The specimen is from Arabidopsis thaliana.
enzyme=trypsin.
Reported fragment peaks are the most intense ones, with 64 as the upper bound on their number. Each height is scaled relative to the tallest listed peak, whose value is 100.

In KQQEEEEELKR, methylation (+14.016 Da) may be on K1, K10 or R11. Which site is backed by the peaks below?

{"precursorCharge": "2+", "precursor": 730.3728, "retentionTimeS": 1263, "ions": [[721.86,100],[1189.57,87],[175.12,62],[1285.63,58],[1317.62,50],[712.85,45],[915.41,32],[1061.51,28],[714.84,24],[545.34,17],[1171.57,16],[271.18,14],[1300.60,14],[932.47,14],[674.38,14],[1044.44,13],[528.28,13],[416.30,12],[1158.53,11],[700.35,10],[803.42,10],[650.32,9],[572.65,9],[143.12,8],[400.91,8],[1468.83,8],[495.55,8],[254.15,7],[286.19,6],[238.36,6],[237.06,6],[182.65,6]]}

The assignment to K1 agrees with b7 at 915.41, y9 at 1189.57 and y10 at 1317.62, while the assignment to K10 does not. A fit to y1 at 175.12, y9 at 1189.57 and b10 at 1285.63 is obtained with K1 and not with R11. It sits on K1: K[Methyl]QQEEEEELKR.

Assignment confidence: 90%
Peak labels: 721.86: precursor-NH3²⁺; 1189.57: y9; 175.12: y1; 1285.63: b10; 1317.62: y10; 915.41: b7; 1061.51: y8; 545.34: y4; 1171.57: y9-H2O; 271.18: b2; 1300.60: y10-NH3; 932.47: y7; 674.38: y5; 1044.44: b8; 528.28: b4; 416.30: y3; 803.42: y6; 650.32: y10-H2O²⁺; 254.15: b2-NH3; 286.19: y2-NH3